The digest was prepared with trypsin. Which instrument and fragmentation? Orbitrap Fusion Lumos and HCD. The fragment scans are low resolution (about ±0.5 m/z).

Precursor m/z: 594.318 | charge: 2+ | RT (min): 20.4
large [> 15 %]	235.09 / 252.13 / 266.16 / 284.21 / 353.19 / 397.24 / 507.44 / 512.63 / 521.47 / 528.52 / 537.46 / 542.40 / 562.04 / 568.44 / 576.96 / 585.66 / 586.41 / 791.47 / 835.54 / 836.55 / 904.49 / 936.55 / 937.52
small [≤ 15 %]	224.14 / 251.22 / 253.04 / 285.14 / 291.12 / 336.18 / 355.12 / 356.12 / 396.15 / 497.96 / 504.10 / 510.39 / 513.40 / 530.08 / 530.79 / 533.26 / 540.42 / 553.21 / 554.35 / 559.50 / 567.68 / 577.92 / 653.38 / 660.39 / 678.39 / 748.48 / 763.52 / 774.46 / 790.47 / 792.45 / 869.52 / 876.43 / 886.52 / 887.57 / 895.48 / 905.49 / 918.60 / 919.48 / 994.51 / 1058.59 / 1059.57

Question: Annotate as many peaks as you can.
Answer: a2 224.14; b2-NH3 235.09; b2 252.13; y2-H2O 266.16; y2 284.21; b3-NH3 336.18; b3 353.19; y3 397.24; y4 510.39; b9²⁺ 521.47; y9²⁺ 537.46; precursor-H2O²⁺ 585.66; b6-H2O 660.39; b6 678.39; y6 748.48; b7-NH3 774.46; b7 791.47; b7+i 792.45; y7 835.54; y7+i 836.55; a8 876.43; b8-H2O 886.52; b8 904.49; b8+i 905.49; y8 936.55; y8+i 937.52

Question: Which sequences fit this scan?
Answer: NHTSTHLLHK
Confidence: 99%
Also possible: none close

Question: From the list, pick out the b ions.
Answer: b2, b3, b6, b7, b8 and b9.

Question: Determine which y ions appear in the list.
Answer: y2, y3, y4, y6, y7, y8 and y9.

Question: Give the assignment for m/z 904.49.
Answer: The peak at m/z 904.49 is the ion b8, which here means the first 8 residues (NHTSTHLL), charge 1+.

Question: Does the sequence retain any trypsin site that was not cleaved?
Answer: No.